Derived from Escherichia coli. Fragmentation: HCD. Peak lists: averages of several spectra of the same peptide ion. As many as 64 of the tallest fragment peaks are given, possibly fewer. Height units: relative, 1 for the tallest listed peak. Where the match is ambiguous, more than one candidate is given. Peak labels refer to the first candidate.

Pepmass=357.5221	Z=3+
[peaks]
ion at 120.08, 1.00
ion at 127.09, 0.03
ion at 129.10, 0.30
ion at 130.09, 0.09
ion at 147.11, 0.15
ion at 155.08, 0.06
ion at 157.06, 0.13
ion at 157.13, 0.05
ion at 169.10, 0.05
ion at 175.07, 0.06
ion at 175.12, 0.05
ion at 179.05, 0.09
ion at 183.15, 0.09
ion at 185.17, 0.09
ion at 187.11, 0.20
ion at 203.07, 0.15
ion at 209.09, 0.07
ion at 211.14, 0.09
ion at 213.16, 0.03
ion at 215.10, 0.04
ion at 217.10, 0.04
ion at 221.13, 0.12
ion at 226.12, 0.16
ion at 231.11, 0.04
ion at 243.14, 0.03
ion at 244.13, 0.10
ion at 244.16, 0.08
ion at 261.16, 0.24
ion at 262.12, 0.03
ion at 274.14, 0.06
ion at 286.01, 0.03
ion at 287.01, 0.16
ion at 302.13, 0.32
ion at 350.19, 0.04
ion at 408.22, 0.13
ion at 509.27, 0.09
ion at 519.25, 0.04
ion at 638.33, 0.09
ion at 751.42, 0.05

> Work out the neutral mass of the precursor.
Result 1069.544 Da; calc: (m/z − 1.00728) × 3.

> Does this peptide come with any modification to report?
No modification to report.

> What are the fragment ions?
y1 at 147.11 | y2 at 261.16 | y3 at 408.22 | y4 at 509.27 | b2 at 203.07 | b3 at 302.13 | y1-H2O at 129.10 | y1-NH3 at 130.09 | y2-H2O at 243.14 | y2-NH3 at 244.13 | y5-H2O at 638.33 | y6-H2O at 751.42 | a2 at 175.07 | a3 at 274.14 | internal VL-CO at 185.17 | internal DV-CO at 187.11 | internal VL at 213.16 | internal DV at 215.10 | internal FN at 262.12 | immonium F at 120.08

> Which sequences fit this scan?
SDVLFTFNK
How sure: very high, 99%

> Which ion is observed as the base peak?
Ion immonium F is the peak at m/z 120.08: the immonium ion of phenylalanine.

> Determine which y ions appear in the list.
y1, y2, y3 and y4.

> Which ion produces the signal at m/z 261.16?
What appears at m/z 261.16 is y2, namely the last 2 residues (NK), charge 1+.

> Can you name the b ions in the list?
b2 and b3.